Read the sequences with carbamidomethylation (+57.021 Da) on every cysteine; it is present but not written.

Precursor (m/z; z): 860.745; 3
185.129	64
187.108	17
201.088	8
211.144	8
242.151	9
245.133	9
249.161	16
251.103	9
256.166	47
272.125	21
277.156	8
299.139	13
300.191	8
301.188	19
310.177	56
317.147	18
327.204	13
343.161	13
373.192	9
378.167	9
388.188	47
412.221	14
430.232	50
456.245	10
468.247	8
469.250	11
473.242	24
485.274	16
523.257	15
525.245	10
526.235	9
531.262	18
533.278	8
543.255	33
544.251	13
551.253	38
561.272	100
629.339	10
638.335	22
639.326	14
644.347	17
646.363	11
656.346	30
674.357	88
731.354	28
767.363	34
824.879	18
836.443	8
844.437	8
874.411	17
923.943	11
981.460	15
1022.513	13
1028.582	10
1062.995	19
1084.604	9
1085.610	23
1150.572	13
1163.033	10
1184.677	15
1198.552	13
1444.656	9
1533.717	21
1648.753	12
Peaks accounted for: 301.19: y3 +PGK, 836.44: y7, 1022.51: y9 +GE, 1150.57: y10 +Q, 1533.72: y14, 767.36: y14(2+), 1648.75: y15 +D, 824.88: y15(2+), 874.41: y16(2+) +V, 923.94: y17(2+) +V, 981.46: y18(2+) +D, 1063.00: y19(2+) +Y, 1163.03: y21(2+) +AE, 1198.55: y22(2+) +A, 185.13: b2 +AI, 256.17: b3 +A, 327.20: b4 +A, 456.25: b5 +E, 187.11: y2-NH3, 272.13: internal AAE, 378.17: internal YDV
Best match: AIAAEYDVVDGPNDQGEMFTRPGK
Posterior probability: 0.99
Other candidates: n/a
Elemental formula: C111H170N30O39S; Calculated monoisotopic mass: 2579.1962 Da; Matched intensity: 31%; Cleavages seen: 13 of 23; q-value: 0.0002; Source protein: Cytochrome c domain-containing protein (NEMVEDRAFT_v1g231343, A7T224); Residues: 93-116; Measured neutral mass: 2579.213 Da; Order not shown by the fragments: A1-I2, G11-D14, G16-E17, M18-R21, P22-K24

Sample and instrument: Source species: Nematostella vectensis. Sample conditions: material: whole polyps (3 females pooled); strain: North Carolina population; treatment: control (20 °C, normal conditions). Peptides were produced with trypsin as the protease. Setup: Q Exactive, HCD.